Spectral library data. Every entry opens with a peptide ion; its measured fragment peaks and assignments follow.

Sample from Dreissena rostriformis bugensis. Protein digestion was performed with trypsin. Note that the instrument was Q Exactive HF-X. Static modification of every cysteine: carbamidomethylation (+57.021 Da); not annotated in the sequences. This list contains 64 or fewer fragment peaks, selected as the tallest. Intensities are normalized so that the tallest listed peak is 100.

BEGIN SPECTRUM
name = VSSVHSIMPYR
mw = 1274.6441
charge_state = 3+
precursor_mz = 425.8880
#peak_mz  int %  Ion
101.07  15
102.06  9
110.07  41  immonium H
120.08  57
129.07  26
129.10  30
130.09  23
136.08  16  immonium Y
147.08  5
147.11  46
155.08  10
155.12  5
159.11  9  a2
169.10  7  b2-H2O
175.12  22  y1
183.11  100
186.12  29
191.12  10
200.10  8
201.12  22
211.11  16
217.08  8
218.15  5
223.16  5
225.10  5
231.06  10
244.09  8
245.07  5
246.18  20
260.20  12
263.10  7
272.17  7
306.15  9
326.13  5
371.23  7
378.13  25
388.25  6
391.16  12
393.25  17
418.21  7  y3-NH3
419.23  6
435.24  11  y3
441.16  13
443.22  9  y7-H2O 2+
450.28  8
452.23  15  y7 2+
503.28  24
504.29  6
508.28  17
546.32  5
566.27  11
600.38  7
605.29  6
606.37  14
623.30  58
636.37  15
650.35  30
675.36  6
679.36  12  y5
713.47  6
721.39  12
766.39  36  y6
778.41  22
903.45  11  y7
END SPECTRUM
Conf.: almost certain

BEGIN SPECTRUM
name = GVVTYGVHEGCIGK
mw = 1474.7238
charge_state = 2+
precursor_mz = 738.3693
#peak_mz  int %  Ion
101.07  25
110.07  17  immonium H
129.07  8
129.10  100  a2
130.09  13  y1-NH3
136.08  19  immonium Y
145.06  11
147.11  21  y1
157.10  36  b2
173.13  7  internal VT-CO
175.12  11
183.11  9  internal VT-H2O
186.12  12  y2-H2O
197.13  9
201.12  23  internal VT
204.13  37  y2
210.03  10
211.14  15
215.14  11
221.09  8
237.12  15  internal TY-CO
240.13  9
244.09  8
244.17  16
256.17  26  b3
258.14  11
265.12  8  internal TY
273.12  13
317.22  11  y3
322.14  13  internal TYG
339.20  18  b4-H2O
357.21  21  b4
400.69  9  y7 2+
403.20  9
404.20  10
406.20  7
409.89  9
534.27  30  y5
559.29  7  b6-H2O
560.26  25  y10 2+
597.25  9
610.79  24  y11 2+
660.32  17  y12 2+
663.32  28  y6
664.85  10
716.88  7
729.87  10
753.33  9
800.37  61  y7
873.43  12
874.43  17
899.44  9  y8
937.39  7
938.42  13
956.45  58  y9
976.45  8
1038.45  7
1039.44  12
1071.55  8
1119.52  36  y10
1202.52  11
1220.56  40  y11
1221.59  26
1319.64  7  y12
END SPECTRUM
Conf.: almost certain